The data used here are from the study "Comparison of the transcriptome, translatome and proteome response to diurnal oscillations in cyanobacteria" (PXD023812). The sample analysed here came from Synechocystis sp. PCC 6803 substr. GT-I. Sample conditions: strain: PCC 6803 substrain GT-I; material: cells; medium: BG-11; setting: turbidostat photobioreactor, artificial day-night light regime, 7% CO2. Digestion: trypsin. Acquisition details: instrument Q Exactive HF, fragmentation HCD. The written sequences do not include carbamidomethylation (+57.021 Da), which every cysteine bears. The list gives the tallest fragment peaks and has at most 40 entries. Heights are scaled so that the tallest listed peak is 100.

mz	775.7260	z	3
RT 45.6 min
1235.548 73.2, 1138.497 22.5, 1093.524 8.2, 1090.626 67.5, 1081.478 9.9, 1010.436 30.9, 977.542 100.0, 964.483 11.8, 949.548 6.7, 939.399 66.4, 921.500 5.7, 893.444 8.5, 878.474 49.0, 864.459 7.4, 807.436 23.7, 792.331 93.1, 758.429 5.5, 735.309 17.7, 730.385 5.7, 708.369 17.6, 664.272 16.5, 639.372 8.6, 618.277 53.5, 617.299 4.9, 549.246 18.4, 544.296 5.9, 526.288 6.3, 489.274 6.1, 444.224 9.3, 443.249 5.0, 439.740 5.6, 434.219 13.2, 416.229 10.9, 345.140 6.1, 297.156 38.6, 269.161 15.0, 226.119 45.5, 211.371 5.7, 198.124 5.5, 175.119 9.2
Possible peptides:
* LLESHQVAVIPGAAFGADDCVR 99%
Precursor mass error: -0.9 ppm; Explained intensity: 87%; Protein: Aspartate aminotransferase (aspC, Q55128); Species: Synechocystis sp.; Order taken from the database: L1-S4, H5-Q6, C20-V21
Labelled peaks:
* 175.119 = y1
* 434.219 = y3
* 549.246 = y4
* 664.272 = y5
* 735.309 = y6
* 792.331 = y7
* 939.399 = y8
* 1010.436 = y9
* 1081.478 = y10
* 1138.497 = y11
* 1235.548 = y12
* 618.277 = y12 2+
* 443.249 = b4
* 708.369 = b6
* 807.436 = b7
* 878.474 = b8
* 439.740 = b8 2+
* 977.542 = b9
* 489.274 = b9 2+
* 1090.626 = b10
* 949.548 = a9
* 226.119 = int PGA
* 297.156 = int PGAA
* 444.224 = int PGAAF